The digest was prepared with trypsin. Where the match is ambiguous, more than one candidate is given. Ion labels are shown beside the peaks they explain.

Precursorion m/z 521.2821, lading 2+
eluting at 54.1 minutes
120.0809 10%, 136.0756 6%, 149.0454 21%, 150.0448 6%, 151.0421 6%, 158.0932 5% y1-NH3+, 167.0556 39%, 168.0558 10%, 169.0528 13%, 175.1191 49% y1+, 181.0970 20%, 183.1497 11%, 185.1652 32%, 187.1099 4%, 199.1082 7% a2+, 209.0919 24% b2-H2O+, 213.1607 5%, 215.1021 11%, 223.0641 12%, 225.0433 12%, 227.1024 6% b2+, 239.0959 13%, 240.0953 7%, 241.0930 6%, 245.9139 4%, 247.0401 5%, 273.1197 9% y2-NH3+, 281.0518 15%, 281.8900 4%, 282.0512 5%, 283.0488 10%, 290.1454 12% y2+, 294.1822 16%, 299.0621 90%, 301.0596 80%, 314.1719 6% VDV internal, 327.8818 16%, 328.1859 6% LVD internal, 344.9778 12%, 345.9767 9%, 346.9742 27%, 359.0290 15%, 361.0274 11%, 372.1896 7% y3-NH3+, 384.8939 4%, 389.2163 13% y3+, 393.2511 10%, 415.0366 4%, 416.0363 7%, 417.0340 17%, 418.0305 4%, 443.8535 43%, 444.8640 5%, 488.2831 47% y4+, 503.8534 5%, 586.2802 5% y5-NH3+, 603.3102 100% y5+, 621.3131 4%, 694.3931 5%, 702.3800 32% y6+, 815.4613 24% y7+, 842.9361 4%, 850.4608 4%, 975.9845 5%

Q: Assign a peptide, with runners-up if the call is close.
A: EPLVDVVDR - 0.99

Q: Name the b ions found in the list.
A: b2.

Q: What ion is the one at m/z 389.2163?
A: The ion y3+ gives the peak at m/z 389.2163; it corresponds to the last 3 residues (VDR), charge 1+.

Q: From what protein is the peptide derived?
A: Protein arginine N-methyltransferase domain-containing protein (PTSG_11352, F2UT57, Salpingoeca rosetta), residues 71 to 79.